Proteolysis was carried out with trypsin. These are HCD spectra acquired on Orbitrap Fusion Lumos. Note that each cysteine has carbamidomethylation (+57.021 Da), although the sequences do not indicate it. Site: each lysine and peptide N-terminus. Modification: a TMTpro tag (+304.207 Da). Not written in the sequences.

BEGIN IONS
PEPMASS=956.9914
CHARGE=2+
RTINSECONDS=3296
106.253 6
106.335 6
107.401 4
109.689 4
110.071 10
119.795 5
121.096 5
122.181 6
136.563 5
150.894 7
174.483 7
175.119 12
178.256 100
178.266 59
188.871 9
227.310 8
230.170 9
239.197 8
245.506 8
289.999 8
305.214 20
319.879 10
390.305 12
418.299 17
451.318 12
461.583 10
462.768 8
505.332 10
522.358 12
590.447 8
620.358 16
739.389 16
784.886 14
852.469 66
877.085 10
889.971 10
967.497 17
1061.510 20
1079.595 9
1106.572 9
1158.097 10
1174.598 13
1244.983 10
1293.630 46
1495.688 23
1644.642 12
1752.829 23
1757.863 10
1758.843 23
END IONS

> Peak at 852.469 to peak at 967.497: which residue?
Between the peaks lies a gap of 115.028, matching aspartate (D), for which the residue mass is 115.027.

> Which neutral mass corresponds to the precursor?
That works out to 1911.968 Da: (m/z − 1.00728) × 2.

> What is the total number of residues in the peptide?
Residue count: 13.

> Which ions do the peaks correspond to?
175.119 is y1; 739.389 is y6; 852.469 is y7; 967.497 is y8; 1293.630 is y10; 1495.688 is y12; 418.299 is b1; 505.332 is b2; 620.358 is b3; 1061.510 is b6; 1174.598 is b7; 784.886 is b10^2+; 390.305 is a1; 110.071 is immonium H; 305.214 is intact tag

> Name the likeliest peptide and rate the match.
LSDYYDIHQEIGR (confident)

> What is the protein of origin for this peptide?
Striated muscle-specific serine/threonine-protein kinase (Speg, Q62407), residues 1602 to 1614.

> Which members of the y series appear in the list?
y1, y6, y7, y8, y10 and y12.

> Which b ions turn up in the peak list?
b1, b2, b3, b6, b7 and b10.

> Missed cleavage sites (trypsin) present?
No, none.